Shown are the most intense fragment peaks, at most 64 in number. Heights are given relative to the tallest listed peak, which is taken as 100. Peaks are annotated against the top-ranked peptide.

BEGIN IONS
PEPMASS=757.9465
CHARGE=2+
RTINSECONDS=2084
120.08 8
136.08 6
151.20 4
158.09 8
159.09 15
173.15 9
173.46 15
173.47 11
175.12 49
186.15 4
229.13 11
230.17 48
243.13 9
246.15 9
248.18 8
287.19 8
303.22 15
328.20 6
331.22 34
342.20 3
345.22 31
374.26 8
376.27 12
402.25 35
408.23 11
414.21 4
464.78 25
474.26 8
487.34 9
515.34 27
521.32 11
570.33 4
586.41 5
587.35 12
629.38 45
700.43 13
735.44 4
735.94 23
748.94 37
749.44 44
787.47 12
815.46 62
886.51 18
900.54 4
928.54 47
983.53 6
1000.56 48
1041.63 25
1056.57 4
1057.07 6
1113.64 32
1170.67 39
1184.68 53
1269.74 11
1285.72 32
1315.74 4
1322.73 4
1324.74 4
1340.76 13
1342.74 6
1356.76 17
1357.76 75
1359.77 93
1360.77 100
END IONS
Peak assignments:
mz,ion
175.12,y1
246.15,y2
345.22,y3
474.26,y4
587.35,y5
700.43,y6
886.51,y7
1000.56,y8
1113.64,y9
1184.68,y10
331.22,b1
402.25,b2
515.34,b3
629.38,b4
815.46,b5
928.54,b6
1041.63,b7
1170.67,b8
1269.74,b9
158.09,y1-NH3
229.13,y2-NH3
328.20,y3-NH3
570.33,y5-NH3
983.53,y8-NH3
303.22,a1
374.26,a2
487.34,a3
787.47,a5
900.54,a6
748.94,p-H2O²⁺
749.44,p-NH3²⁺
243.13,int LE
342.20,int LEV
414.21,int INW
159.09,immonium W
230.17,cleaved tag
Candidates:
- [TMT6plex]-TAINWILEVAR (99%)
Calculated monoisotopic mass: 1513.8820 Da
Precursor mass error: -2.3 ppm
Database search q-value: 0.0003
Source protein: Small ribosomal subunit protein uS7m (CTHT_0042390, G0SAI3)
Protein positions: 241-251
Measured neutral mass: 1513.878 Da

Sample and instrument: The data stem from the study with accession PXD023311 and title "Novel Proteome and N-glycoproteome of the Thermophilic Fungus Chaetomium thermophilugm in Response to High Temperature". The sample under study is from Thermochaetoides thermophila. The protease here was trypsin. Precursors were fragmented using HCD; instrument: Q Exactive Plus.